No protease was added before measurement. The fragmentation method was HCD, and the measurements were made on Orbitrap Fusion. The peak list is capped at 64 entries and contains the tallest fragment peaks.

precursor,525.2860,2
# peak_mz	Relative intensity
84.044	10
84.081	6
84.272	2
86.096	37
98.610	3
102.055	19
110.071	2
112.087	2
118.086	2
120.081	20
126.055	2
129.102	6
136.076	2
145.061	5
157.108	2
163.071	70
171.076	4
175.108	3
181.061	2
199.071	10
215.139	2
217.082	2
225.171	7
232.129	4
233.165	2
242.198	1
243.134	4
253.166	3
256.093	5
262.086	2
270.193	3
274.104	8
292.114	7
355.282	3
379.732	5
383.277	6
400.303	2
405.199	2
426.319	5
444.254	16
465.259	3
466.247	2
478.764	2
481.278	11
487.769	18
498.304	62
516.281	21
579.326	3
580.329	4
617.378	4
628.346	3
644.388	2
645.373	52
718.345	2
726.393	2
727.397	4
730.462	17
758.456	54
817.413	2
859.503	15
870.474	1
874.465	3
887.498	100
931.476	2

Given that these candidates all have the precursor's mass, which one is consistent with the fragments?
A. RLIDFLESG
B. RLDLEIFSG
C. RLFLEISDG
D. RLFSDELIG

RLIDFLESG, labeled A.

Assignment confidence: firm
Peak labels: {"y2": 163.071, "y3": 292.114, "y4": 405.199, "b2": 270.193, "b3": 383.277, "b4": 498.304, "b5": 645.373, "b6": 758.456, "b6²⁺": 379.732, "b7": 887.498, "b7²⁺": 444.254, "b8²⁺": 487.769, "y2-H2O": 145.061, "y3-H2O": 274.104, "b2-NH3": 253.166, "b4-NH3": 481.278, "b5-NH3": 628.346, "b7-NH3": 870.474, "b8-H2O²⁺": 478.764, "a2": 242.198, "a3": 355.282, "a5": 617.378, "a6": 730.462, "a7": 859.503, "precursor-H2O²⁺": 516.281, "internal ES-H2O": 199.071, "internal LE-CO": 215.139, "internal ES": 217.082, "internal LE": 243.134, "imm E-H2O": 84.044, "imm L/I": 86.096, "imm E": 102.055, "imm R-NH3": 112.087, "imm F": 120.081}